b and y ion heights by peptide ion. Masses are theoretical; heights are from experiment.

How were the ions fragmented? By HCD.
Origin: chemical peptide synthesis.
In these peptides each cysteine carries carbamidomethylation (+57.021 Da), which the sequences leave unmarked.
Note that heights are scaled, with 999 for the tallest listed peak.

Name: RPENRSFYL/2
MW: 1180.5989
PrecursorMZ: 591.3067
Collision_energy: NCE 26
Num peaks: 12
132.1019 117 y1
254.1611 363 b2
295.1652 453 y2
327.1775 335 b5^2
370.6935 253 b6^2
383.2037 574 b3
444.2278 245 b7^2
513.2562 145 y8^2
525.7594 791 b8^2
799.4097 735 y6
928.4523 311 y7
1025.5051 999 y8

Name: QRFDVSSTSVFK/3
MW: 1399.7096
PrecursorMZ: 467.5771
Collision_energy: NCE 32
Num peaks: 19
147.1128 168 y1
197.1284 17 y3^2
274.1348 88 b4^2
285.1670 32 b2
291.1683 9 y5^2
294.1812 309 y2
323.6690 10 b5^2
367.1850 11 b6^2
393.2496 60 y3
432.2354 17 b3
480.2816 149 y4
547.2623 999 b4
581.3293 155 y5
646.3307 209 b5
668.3614 224 y6
733.3628 46 b6
755.3934 201 y7
820.3948 15 b7
854.4618 11 y8

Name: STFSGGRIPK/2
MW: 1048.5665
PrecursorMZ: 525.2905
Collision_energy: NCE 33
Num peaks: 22
147.1128 49 y1
189.0870 217 b2
244.1656 170 y2
314.2005 16 y6^2
336.1554 28 b3
347.1694 6 b7^2
357.2496 16 y3
357.7165 81 y7^2
403.7114 3 b8^2
423.1874 15 b4
431.2507 365 y8^2
452.2378 4 b9^2
481.7745 81 y9^2
513.3508 10 y4
570.3722 71 y5
627.3937 484 y6
693.3315 95 b7
714.4257 999 y7
806.4155 84 b8
861.4941 546 y8
903.4683 7 b9
962.5418 10 y9

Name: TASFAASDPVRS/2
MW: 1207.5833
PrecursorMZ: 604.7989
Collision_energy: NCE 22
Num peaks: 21
173.0921 373 b2
260.1241 213 b3
262.1510 85 y2
401.7063 30 y8^2
407.1925 108 b4
458.2722 453 y4
475.2405 85 y9^2
478.2296 276 b5
518.7565 347 y10^2
549.2667 165 b6
552.2776 225 b11^2
554.2751 22 y11^2
573.2991 299 y5
636.2988 64 b7
660.3311 777 y6
731.3682 999 y7
751.3257 146 b8
802.4053 825 y8
947.4469 30 b10
949.4738 297 y9
1036.5059 530 y10

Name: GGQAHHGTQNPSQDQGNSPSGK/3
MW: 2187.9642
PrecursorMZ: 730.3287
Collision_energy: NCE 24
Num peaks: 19
388.2191 294 y4
437.6994 139 b9^2
494.7208 999 b10^2
543.2472 200 b11^2
586.7632 603 b12^2
601.2758 950 y12^2
646.3155 272 y7
650.7925 260 b13^2
658.2973 261 y13^2
708.3060 254 b14^2
772.3353 124 b15^2
774.3741 126 y8
874.3914 190 b9
889.4010 403 y9
901.3835 272 b18^2
988.4344 624 b10
1017.4596 317 y10
1104.4916 155 y11
1201.5443 274 y12

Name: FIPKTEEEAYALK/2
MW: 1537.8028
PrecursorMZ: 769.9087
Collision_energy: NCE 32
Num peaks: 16
147.1128 182 y1
260.1969 116 y2
261.1598 114 b2
331.2340 82 y3
494.2973 70 y4
565.3344 44 y5
591.3060 194 y10^2
639.8325 999 y11^2
694.3770 37 y6
696.3745 28 y12^2
823.4196 54 y7
952.4622 100 y8
1045.5200 23 b9
1053.5099 413 y9
1181.6049 60 y10
1278.6576 287 y11

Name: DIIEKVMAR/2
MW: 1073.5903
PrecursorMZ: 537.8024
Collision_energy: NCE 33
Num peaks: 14
175.1190 536 y1
229.1183 528 b2
246.1561 40 y2
302.6836 87 y5^2
342.2024 111 b3
367.2049 50 y6^2
377.1966 208 y3
423.7469 503 y7^2
471.2449 44 b4
476.2650 352 y4
480.2890 126 y8^2
604.3599 566 y5
733.4025 999 y6
846.4866 651 y7

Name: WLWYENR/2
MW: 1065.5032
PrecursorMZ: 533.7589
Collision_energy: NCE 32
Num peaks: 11
175.1190 44 y1
289.1619 133 y2
300.1707 118 b2
384.1772 7 y5^2
418.2045 84 y3
440.7192 2 y6^2
486.2500 14 b3
581.2678 393 y4
649.3133 2 b4
767.3471 999 y5
880.4312 200 y6

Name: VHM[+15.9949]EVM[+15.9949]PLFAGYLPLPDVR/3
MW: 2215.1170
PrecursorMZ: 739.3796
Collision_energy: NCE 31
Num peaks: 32
175.1190 42 y1
237.1346 22 b2
243.6372 8 y4^2
274.1874 283 y2
306.6441 6 b5^2
348.7056 64 y6^2
380.1618 151 b6^2
384.1700 14 b3
405.2476 20 y7^2
428.6882 106 b7^2
485.2303 124 b8^2
486.2671 146 y4
513.2126 23 b4
558.7645 116 b9^2
594.2830 78 b10^2
599.3511 27 y5
612.2810 88 b5
622.7938 81 b11^2
696.4039 999 y6
704.3254 21 b12^2
759.3164 310 b6
760.8674 7 b13^2
809.4880 125 y7
969.4532 90 b8
972.5513 61 y8
1029.5728 174 y9
1100.6099 111 y10
1116.5216 40 b9
1187.5587 22 b10
1244.5802 87 b11
1247.6783 98 y11
1407.6436 23 b12

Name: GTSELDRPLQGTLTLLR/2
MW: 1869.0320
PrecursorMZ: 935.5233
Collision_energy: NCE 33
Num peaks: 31
159.0764 21 b2
175.1190 445 y1
288.2030 58 y2
375.1510 48 b4
401.2871 38 y3
488.2351 37 b5
502.3347 30 y4
556.3453 12 y10^2
603.2620 16 b6
615.4188 19 y5
628.3175 52 b12^2
634.3959 999 y11^2
716.4665 16 y6
735.3834 47 b14^2
748.4514 173 y13^2
759.3632 148 b7
773.4880 85 y7
812.9727 14 y14^2
848.4674 14 b16^2
856.4887 20 y15^2
901.5466 57 y8
969.5000 41 b9
1014.6306 21 y9
1097.5586 49 b10
1111.6833 372 y10
1154.5801 21 b11
1255.6277 253 b12
1368.7118 147 b13
1469.7594 27 b14
1582.8435 39 b15
1695.9276 79 b16

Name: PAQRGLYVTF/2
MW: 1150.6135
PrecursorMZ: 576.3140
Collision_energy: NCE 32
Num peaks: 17
166.0863 465 y1
169.0972 46 b2
267.1339 679 y2
297.1557 22 b3
312.1848 147 b6^2
393.7165 573 b7^2
443.2507 118 b8^2
453.2568 54 b4
493.7745 70 b9^2
510.2783 32 b5
623.3624 330 b6
786.4257 999 b7
855.4723 24 y7
885.4941 879 b8
983.5309 69 y8
986.5418 165 b9
1054.5680 102 y9

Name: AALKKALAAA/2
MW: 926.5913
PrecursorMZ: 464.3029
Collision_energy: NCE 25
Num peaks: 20
143.0815 604 b2
161.0921 478 y2
232.1292 123 y3
256.1656 206 b3
336.7238 32 y7^2
345.2133 25 y4
348.7420 332 b7^2
384.2605 432 b4
393.2658 793 y8^2
419.7791 725 b9^2
428.7844 674 y9^2
512.3555 200 b5
544.3453 232 y6
583.3926 530 b6
672.4403 469 y7
696.4767 999 b7
767.5138 710 b8
785.5244 300 y8
838.5509 107 b9
856.5615 29 y9

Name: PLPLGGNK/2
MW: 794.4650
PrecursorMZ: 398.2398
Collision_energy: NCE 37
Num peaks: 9
147.1128 358 y1
211.1441 614 b2
261.1557 187 y2
293.1714 167 y6^2
318.1772 176 y3
375.1987 999 y4
488.2827 524 y5
585.3355 828 y6
698.4196 68 y7

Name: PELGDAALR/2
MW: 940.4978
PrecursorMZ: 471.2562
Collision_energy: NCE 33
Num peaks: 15
175.1190 120 y1
227.1026 718 b2
288.2030 17 y2
340.1867 80 b3
358.2085 4 y7^2
359.2401 37 y3
397.2082 8 b4
430.2773 350 y4
512.2351 23 b5
545.3042 73 y5
583.2722 8 b6
602.3256 568 y6
654.3093 8 b7
715.4097 999 y7
844.4523 533 y8